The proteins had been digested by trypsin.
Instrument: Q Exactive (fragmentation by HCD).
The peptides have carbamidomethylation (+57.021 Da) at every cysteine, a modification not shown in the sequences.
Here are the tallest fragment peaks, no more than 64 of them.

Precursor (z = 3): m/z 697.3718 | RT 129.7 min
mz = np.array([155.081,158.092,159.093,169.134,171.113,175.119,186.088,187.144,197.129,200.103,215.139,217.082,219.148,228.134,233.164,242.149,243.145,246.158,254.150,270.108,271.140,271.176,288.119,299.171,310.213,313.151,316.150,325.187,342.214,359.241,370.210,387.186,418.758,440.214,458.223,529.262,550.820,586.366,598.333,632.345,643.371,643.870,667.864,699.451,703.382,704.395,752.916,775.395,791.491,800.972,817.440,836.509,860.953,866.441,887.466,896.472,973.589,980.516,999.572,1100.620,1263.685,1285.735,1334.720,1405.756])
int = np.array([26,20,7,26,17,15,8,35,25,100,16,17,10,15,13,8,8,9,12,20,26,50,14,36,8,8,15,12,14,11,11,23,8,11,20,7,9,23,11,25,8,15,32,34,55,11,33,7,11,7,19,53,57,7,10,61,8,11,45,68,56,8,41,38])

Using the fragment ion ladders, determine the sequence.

With a charge of 3+, the precursor at m/z 697.3718 amounts to 2089.094 Da as a neutral molecule.

The y-ion series, read from the C-terminus, with a start of 19.018 (water plus a proton):
y1 175.119: +156.101 = R
y2 246.158: +71.039 = A
y3 359.241: +113.083 = L/I
y5 586.366: +227.125 = tentatively A + R, or L/I + N, or Q + V, order unknown
y6 699.451: +113.085 = L/I
y7 836.509: +137.058 = H
y8 999.572: +163.063 = Y
y9 1100.620: +101.048 = T
y10 1263.685: +163.065 = Y
y11 1334.720: +71.035 = A
y12 1405.756: +71.036 = A
Beyond the last y ion, up to the whole peptide (MH+): 684.34 = an unresolved gap

From a start of one proton (1.007), the b ions read from the N-terminal end:
b? 200.103: +199.096 = tentatively A + Q, order unknown
b? 299.171: +99.068 = V
b? 370.210: +71.039 = A

Joining the ladders at b 370.210 and y 1405.756: 315.14 = an unresolved gap

What the steps support is [199.096]VA[315.14]AAYTYHL[227.125]LAR; they leave the rest open. L stands for leucine or isoleucine, which have the same mass.

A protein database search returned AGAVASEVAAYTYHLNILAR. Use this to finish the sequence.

199.096 = AGA (calculated 199.096)
315.14 = SEV (calculated 315.143)
227.125 = NI (calculated 227.127)
Peptide mass: 2089.096 Da (calculated).

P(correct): 99%
Labelled peaks: 200.10 -> b(3); 1100.62 -> y(9); 896.47 -> y(16)^2+; 860.95 -> y(15)^2+; 1263.69 -> y(10); 703.38 -> y(12)^2+; 836.51 -> y(7); 271.18 -> a(4); 999.57 -> y(8); 1334.72 -> y(11); 1405.76 -> y(12); 299.17 -> b(4); 699.45 -> y(6); 752.92 -> y(13)^2+; 667.86 -> y(11)^2+; 632.35 -> y(10)^2+; 586.37 -> y(5); 387.19 -> internal-VASE; 158.09 -> y(1)-NH3; 270.11 -> internal-ASE-H2O; 817.44 -> y(14)^2+; 171.11 -> internal-AV; 217.08 -> internal-SE; 228.13 -> internal-LN; 175.12 -> y(1); 316.15 -> internal-SEV; 288.12 -> internal-ASE; 342.21 -> y(3)-NH3; 370.21 -> b(5); 359.24 -> y(3); 887.47 -> y(16)-H2O^2+; 550.82 -> y(9)^2+; 246.16 -> y(2); 242.15 -> internal-AVA; 418.76 -> y(7)^2+; 866.44 -> b(17)^2+